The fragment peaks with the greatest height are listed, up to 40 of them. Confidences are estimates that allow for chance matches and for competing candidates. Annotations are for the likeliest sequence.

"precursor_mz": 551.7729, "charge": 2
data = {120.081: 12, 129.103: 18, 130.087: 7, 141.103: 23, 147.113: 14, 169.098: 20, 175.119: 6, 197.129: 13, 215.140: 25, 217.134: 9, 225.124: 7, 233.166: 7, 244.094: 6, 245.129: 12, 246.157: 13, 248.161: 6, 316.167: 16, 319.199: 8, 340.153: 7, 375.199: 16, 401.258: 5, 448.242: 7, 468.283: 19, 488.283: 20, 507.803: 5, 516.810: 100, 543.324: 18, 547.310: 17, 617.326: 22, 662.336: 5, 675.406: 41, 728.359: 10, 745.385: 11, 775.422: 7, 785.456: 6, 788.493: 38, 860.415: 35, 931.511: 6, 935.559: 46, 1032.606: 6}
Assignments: {"175.119": "y1 +R", "246.157": "y2 +A", "375.199": "y3 +E", "488.283": "y4 +I", "617.326": "y5 +E", "745.385": "y6 +Q", "860.415": "y7 +D", "225.124": "b2-H2O", "340.153": "b3-H2O", "215.140": "a2"}
Call: ELDQEIEAR
Certainty: secure, 99%
Alternative assignments: none close
Modifications: none | Formula: C45H75N13O19 | Monoisotopic mass: 1101.5302 Da | Explained intensity: 24% | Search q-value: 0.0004 | Stretches of unproven order: E1-L2
Another precursor seems to contribute: APFIKVEATK, 2+, precursor 552.33. Ions: y1 147.113, b2 169.098, y2 248.161, b3 316.167, y3 319.199, y4 448.242, y5 547.310, y6 675.406, b7 785.456, y7 788.493, y8 935.559, y9 1032.606

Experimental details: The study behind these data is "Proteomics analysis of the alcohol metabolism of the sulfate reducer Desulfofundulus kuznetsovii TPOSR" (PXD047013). Species of origin: Desulfofundulus sp. TPOSR. The sample: strain: TPOSR (DSM 110707); genome: GCF_011393055.1; material: cells; treatment: lactate (20 mM) as electron donor; time: mid-exponential phase. Cleaved with trypsin. Recorded with HCD fragmentation (instrument: Orbitrap Exploris 480).